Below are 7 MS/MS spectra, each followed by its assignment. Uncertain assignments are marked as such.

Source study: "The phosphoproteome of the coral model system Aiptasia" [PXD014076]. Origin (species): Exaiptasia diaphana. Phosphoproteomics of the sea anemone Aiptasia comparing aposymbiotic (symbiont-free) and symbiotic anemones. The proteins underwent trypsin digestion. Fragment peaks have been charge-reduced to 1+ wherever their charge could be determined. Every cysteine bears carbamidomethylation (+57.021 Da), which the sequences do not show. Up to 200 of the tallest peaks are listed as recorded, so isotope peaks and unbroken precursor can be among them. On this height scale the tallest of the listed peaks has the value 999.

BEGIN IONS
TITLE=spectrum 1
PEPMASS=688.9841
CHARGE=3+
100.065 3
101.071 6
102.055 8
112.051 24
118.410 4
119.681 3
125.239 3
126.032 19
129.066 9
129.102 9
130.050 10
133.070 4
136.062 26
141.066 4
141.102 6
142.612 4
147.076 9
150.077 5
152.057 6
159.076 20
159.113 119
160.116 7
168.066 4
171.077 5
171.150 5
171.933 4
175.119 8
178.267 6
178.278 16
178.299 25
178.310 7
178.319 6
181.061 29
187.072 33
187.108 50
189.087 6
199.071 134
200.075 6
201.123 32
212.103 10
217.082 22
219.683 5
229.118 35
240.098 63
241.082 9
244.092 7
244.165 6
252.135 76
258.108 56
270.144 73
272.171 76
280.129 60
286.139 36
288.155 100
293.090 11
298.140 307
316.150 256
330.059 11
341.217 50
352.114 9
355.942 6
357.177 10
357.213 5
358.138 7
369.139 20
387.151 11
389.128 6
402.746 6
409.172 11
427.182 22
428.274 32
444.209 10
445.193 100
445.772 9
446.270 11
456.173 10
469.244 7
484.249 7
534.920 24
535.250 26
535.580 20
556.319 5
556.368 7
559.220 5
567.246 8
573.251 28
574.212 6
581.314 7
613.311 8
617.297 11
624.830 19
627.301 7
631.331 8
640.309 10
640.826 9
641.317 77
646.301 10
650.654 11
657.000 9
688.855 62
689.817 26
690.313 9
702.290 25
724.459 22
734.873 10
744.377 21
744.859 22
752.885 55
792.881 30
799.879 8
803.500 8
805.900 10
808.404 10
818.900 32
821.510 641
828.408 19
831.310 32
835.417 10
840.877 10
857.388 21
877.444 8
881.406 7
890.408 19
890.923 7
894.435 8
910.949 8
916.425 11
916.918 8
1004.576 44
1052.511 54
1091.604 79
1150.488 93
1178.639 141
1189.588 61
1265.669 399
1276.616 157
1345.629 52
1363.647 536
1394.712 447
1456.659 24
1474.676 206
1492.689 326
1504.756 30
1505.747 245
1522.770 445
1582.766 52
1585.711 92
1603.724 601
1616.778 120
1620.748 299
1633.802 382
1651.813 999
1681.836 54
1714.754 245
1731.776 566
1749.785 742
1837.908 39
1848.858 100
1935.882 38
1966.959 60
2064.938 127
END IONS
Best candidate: (+42.01)-SSVEQESSSNS(+79.97)PPAKRPR
P(correct): 0.95
Other contenders: (+42.01)-SSVEQESSS(+79.97)NSPPAKRPR, 0.05
The doubt is over which residue is modified.
Marked peaks (top candidate):
175.119,y1
272.171,y2
428.274,y3
556.368,y4
724.459,y6
821.510,y7
1189.588,y10
1276.616,y11
1363.647,y12
1492.689,y13
1620.748,y14
1749.785,y15
1848.858,y16
1935.882,y17
130.050,b1
217.082,b2
316.150,b3
445.193,b4
573.251,b5
702.290,b6
402.746,y7-NH3(2+)
445.772,y8-H3PO4(2+)
1004.576,y9-H3PO4
1091.604,y10-H3PO4
1178.639,y11-H3PO4
1265.669,y12-H3PO4
1345.629,y12-H2O
1394.712,y13-H3PO4
1474.676,y13-H2O
1522.770,y14-H3PO4
1603.724,y14-NH3
1651.813,y15-H3PO4
1731.776,y15-H2O
916.425,y16-NH3(2+)
1837.908,y17-H3PO4
199.071,b2-H2O
298.140,b3-H2O
427.182,b4-H2O
102.055,a1
189.087,a2
288.155,a3
2064.938,precursor
159.113,internal SV-CO
187.108,internal SV
201.123,internal VE-CO
229.118,internal VE
240.098,internal EQ-H2O
258.108,internal EQ
357.177,internal VEQ
369.139,internal EQE-H2O
387.151,internal EQE
444.209,internal SVEQ
101.071,Imm-Q
160.116,internal SV-CO isotope
200.075,b2-H2O isotope
916.918,y16-NH3(2+) isotope

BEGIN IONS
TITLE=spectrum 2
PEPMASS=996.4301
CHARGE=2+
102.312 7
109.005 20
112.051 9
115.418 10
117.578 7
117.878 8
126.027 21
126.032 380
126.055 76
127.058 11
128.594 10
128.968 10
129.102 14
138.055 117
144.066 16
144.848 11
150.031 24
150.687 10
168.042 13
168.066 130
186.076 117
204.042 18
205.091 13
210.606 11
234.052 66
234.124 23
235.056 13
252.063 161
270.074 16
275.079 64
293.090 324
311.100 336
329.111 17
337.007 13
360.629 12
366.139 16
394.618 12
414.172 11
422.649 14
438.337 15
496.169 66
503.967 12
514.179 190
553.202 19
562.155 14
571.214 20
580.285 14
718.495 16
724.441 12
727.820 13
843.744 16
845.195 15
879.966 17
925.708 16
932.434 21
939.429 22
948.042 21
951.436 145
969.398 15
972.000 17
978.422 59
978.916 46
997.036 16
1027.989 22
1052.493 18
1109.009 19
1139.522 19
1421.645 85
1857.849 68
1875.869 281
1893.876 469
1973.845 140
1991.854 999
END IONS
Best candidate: KS(+79.97)SSTPNASTPTSSGNSSSK
P(correct): 0.20
Other contenders: KSS(+79.97)STPNASTPTSSGNSSSK, 0.15; KSSST(+79.97)PNASTPTSSGNSSSK, 0.10; KSSS(+79.97)TPNASTPTSSGNSSSK, 0.10
The doubt is over which residue is modified.
Marked peaks (top candidate):
951.436,y10
1052.493,y11
1139.522,y12
1421.645,y15
571.214,b5
129.102,y1-H2O
553.202,b5-H2O
1991.854,precursor

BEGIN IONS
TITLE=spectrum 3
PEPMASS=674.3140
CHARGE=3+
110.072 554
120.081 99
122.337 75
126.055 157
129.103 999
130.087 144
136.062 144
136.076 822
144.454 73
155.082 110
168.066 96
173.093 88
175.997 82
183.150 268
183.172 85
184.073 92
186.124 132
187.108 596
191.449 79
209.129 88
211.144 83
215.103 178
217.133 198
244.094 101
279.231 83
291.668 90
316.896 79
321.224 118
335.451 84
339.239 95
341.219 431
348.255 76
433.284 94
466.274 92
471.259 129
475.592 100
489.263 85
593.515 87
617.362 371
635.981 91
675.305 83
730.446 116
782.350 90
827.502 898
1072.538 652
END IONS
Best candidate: KPFSSDSSY(+79.97)DPIKENVK
P(correct): 0.30
Other contenders: KPFSSDSS(+79.97)YDPIKENVK, 0.15; KPFSSDS(+79.97)SYDPIKENVK, 0.15; KPFS(+79.97)SDSSYDPIKENVK, 0.15
The doubt is over which residue is modified.
Marked peaks (top candidate):
489.263,y4
617.362,y5
730.446,y6
827.502,y7
129.103,y1-H2O
130.087,y1-NH3
471.259,y4-H2O
209.129,b2-NH3
339.239,internal PIK
120.081,Imm-F
136.076,Imm-Y

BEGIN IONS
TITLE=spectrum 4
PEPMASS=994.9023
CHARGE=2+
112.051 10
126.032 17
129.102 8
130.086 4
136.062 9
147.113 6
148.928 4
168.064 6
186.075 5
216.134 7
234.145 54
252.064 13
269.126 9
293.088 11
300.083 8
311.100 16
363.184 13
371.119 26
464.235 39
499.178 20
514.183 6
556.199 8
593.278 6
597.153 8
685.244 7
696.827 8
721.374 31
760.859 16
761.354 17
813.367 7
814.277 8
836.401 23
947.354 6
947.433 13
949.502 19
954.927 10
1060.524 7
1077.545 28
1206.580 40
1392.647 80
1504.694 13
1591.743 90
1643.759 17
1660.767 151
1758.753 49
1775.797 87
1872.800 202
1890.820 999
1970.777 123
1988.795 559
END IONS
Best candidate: DDS(+79.97)AQGEEQLDKETESK
P(correct): 0.99
Marked peaks:
147.113,y1
234.145,y2
363.184,y3
464.235,y4
593.278,y5
721.374,y6
836.401,y7
1077.545,y9
1206.580,y10
1392.647,y12
696.827,y12(2+)
760.859,y13(2+)
1591.743,y14
1758.753,y15
597.153,b5
129.102,y1-H2O
130.086,y1-NH3
216.134,y2-H2O
1060.524,y9-NH3
1660.767,y15-H3PO4
1775.797,y16-H3PO4
300.083,b3-H3PO4
371.119,b4-H3PO4
499.178,b5-H3PO4
556.199,b6-H3PO4
685.244,b7-H3PO4
814.277,b8-H3PO4
1988.795,precursor
761.354,y13(2+) isotope

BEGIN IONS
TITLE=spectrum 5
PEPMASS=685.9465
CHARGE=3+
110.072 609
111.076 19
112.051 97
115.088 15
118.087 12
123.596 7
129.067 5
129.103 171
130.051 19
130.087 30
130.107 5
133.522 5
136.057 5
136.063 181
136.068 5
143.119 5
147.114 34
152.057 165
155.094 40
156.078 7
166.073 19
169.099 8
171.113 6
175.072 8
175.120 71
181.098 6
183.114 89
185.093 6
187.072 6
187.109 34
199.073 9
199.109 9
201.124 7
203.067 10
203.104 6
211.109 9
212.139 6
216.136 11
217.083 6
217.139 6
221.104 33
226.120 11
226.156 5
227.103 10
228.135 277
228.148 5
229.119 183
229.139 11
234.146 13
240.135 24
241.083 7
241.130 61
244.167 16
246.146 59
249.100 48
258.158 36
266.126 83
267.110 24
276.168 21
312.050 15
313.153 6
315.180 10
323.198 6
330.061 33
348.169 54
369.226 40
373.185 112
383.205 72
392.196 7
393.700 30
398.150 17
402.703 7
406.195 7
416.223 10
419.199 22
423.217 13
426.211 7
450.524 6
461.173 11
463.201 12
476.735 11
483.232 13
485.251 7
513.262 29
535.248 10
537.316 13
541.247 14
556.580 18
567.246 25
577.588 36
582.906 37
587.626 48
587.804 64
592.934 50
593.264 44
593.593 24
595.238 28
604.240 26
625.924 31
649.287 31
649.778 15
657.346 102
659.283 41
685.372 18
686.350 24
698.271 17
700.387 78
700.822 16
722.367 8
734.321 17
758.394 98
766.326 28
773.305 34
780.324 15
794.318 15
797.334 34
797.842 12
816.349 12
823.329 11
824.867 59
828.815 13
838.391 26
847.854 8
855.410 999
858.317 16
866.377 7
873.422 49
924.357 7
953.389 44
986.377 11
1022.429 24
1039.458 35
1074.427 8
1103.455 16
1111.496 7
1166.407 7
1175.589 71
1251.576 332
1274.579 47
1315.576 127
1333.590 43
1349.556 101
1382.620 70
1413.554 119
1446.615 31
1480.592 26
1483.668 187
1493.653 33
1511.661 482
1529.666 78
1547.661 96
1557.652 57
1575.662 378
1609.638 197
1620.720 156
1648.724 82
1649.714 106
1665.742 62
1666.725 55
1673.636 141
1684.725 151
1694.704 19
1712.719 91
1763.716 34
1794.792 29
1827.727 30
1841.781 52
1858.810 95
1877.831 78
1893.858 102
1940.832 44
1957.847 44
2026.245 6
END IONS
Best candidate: TRDAGRES(+79.97)PTM(+15.99)DMEHQV
P(correct): 0.70
Other contenders: TRDAGRES(+79.97)PTMDM(+15.99)EHQV, 0.25
The doubt is over which residue is modified.
Marked peaks (top candidate):
118.087,y1
246.146,y2
383.205,y3
1103.455,y9
258.158,b2
373.185,b3
657.346,b6
393.700,b7(2+)
953.389,b8
1413.554,b12
1673.636,b14
228.135,y2-H2O
229.119,y2-NH3
1039.458,y9-CH4SO
241.130,b2-NH3
426.211,b4-H2O
483.232,b5-H2O
855.410,b8-H3PO4
476.735,b9-H3PO4(2+)
567.246,b10-H2O(2+)
1315.576,b12-H3PO4
1349.556,b12-CH4SO
698.271,b12-H2O(2+)
1446.615,b13-H3PO4
1480.592,b13-CH4SO
1575.662,b14-H3PO4
1609.638,b14-CH4SO
828.815,b14-NH3(2+)
1712.719,b15-H3PO4
398.150,internal MEH
461.173,internal PTM(+15.99)D
110.072,Imm-H
111.076,Imm-H isotope
229.139,y2-H2O isotope

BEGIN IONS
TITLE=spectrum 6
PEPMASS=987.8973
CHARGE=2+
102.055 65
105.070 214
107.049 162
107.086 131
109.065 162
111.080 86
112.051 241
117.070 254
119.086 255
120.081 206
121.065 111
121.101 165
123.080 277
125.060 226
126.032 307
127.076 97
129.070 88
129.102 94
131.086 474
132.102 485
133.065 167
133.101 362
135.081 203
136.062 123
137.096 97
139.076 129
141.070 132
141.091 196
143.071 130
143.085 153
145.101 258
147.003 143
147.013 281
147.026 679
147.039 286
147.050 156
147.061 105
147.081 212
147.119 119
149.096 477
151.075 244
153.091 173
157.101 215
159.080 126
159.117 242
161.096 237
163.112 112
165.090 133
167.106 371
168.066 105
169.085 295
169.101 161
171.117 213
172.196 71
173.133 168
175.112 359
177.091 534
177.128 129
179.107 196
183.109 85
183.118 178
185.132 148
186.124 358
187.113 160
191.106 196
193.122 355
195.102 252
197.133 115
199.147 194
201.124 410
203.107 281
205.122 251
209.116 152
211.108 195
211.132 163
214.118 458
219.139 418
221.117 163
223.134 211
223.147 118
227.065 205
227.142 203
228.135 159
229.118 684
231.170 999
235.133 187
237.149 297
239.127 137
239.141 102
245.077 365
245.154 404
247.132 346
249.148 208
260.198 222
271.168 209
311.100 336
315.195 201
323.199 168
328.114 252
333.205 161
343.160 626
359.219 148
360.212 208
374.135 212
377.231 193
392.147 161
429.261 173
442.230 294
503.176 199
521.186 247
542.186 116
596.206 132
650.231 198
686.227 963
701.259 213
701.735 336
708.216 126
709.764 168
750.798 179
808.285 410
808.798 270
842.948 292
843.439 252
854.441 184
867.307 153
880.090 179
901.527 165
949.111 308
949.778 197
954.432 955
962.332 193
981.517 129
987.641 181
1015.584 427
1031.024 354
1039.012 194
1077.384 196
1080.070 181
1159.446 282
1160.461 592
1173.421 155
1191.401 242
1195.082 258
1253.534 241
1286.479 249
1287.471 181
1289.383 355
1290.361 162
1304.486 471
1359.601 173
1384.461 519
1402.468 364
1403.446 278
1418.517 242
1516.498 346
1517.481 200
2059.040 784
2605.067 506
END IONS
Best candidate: EDFEEDS(+79.97)QDNINVEVI
P(correct): 0.99
Marked peaks:
132.102,y1
231.170,y2
360.212,y3
245.077,b2
392.147,b3
521.186,b4
650.231,b5
1289.383,b10
1402.468,b11
1516.498,b12
227.065,b2-H2O
374.135,b3-H2O
503.176,b4-H2O
962.332,b8-H3PO4
1191.401,b10-H3PO4
1304.486,b11-H3PO4
1384.461,b11-H2O
102.055,a1
120.081,Imm-F

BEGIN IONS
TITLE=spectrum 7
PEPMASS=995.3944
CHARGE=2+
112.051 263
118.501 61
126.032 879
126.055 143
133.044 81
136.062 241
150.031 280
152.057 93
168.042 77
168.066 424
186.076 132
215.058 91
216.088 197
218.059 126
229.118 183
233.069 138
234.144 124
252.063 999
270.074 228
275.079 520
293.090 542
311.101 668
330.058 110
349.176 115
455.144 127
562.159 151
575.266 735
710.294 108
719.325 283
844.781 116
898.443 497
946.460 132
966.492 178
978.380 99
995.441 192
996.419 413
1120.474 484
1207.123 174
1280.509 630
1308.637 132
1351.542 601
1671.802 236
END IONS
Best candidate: DLSCYACGSEQGSPEDSK
P(correct): 0.90
Marked peaks:
234.144,y2
349.176,y3
575.266,y5
719.325,y7
1120.474,y11
1280.509,y12
1351.542,y13
229.118,b2
710.294,b6
133.044,Imm-C(cam)